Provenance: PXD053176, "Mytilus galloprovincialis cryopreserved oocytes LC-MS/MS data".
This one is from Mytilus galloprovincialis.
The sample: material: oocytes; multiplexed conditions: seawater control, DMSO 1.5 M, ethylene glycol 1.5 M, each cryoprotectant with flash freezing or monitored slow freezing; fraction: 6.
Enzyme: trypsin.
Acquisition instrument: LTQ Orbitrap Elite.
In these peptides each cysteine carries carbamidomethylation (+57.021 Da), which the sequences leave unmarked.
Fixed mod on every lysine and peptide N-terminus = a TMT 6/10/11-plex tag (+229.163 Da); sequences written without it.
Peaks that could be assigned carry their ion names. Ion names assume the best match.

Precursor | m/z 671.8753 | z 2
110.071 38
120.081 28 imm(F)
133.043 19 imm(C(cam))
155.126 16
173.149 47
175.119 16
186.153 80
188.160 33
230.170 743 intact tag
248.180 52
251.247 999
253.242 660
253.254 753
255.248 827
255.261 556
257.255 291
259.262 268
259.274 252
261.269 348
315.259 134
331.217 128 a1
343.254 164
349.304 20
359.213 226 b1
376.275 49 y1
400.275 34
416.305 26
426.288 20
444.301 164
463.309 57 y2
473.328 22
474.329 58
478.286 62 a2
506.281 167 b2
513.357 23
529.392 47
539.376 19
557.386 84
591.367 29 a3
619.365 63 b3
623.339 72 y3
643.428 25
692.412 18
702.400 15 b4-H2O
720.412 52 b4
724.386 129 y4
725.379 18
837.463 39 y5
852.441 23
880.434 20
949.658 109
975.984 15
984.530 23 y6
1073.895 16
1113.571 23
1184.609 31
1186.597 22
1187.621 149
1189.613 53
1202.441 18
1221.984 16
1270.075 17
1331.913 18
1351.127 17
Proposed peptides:
#1 Q(+0.98)FLTCSK (high, 90%)
PTMs: deamidation on Q1; Chemical formula: C54[13C]8H101N11[15N]2O17S; Monoisotopic mass: 1341.7368 Da; Matched intensity: 22%; Cleavages seen: 6 of 6; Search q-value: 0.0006; Source protein: Uncharacterized protein (MGAL_10B086024, A0A8B6DCX7); Protein's organism: Mytilus galloprovincialis